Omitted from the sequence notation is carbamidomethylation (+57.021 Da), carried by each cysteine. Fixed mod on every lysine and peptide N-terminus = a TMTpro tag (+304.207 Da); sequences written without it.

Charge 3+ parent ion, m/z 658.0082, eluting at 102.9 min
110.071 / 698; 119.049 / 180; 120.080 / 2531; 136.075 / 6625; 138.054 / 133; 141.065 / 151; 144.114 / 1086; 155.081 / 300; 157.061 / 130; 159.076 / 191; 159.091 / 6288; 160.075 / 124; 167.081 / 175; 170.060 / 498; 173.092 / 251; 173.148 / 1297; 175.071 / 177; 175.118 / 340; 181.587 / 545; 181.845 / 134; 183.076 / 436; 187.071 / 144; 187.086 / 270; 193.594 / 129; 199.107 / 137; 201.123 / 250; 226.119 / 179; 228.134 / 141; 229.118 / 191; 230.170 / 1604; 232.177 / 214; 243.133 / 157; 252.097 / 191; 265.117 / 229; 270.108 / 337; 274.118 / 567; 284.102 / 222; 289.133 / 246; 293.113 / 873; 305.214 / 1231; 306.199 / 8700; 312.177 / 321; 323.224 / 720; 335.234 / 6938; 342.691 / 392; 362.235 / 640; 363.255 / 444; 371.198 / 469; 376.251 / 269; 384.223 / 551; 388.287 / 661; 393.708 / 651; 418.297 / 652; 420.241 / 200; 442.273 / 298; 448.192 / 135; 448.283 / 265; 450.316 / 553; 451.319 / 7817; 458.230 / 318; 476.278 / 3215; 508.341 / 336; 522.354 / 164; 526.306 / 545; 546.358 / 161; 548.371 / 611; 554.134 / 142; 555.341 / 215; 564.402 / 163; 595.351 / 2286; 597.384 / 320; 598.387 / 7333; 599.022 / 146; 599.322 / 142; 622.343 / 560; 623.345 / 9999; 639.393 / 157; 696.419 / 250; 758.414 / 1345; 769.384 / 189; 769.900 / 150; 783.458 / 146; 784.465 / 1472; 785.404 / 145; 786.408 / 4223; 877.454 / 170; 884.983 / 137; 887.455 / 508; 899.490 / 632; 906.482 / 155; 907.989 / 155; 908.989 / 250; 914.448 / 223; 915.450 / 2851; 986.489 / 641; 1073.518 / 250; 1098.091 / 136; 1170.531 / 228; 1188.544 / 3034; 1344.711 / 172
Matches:
  GNFYEASDWFK (99%)
Modified residues: only the fixed ones | Chemical formula: C81[13C]14H132N16[15N]4O25 | Calculated mass: 1971.0024 Da | Share of listed intensity explained: 63% | From protein: RNA polymerase-associated protein CTR9 homolog (Ctr9, Q62018) | Residues: 545-555 | Species: Mus musculus | Residues the ladder does not order: none
Assignments:
  120.080 F immonium
  136.075 Y immonium
  141.065 internal AS-H2O
  159.076 internal AS
  159.091 W immonium
  265.117 internal YE-CO
  293.113 internal YE
  305.214 tag ion
  362.235 b1
  384.223 y3-NH3^2+
  448.283 a2
  451.319 y1
  476.278 b2
  595.351 a3
  598.387 y2
  623.345 b3
  758.414 a4
  769.384 b4-NH3
  784.465 y3
  786.408 b4
  887.455 a5
  899.490 y4
  915.450 b5
  986.489 b6
  1073.518 b7
  1170.531 b8-H2O
  1188.544 b8

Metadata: Source species: Mus musculus. Recorded for this sample: material: chondrocytes; extract: total protein (unenriched); fraction: 09. Proteolysis: trypsin. MS/MS acquired on Orbitrap Fusion Lumos.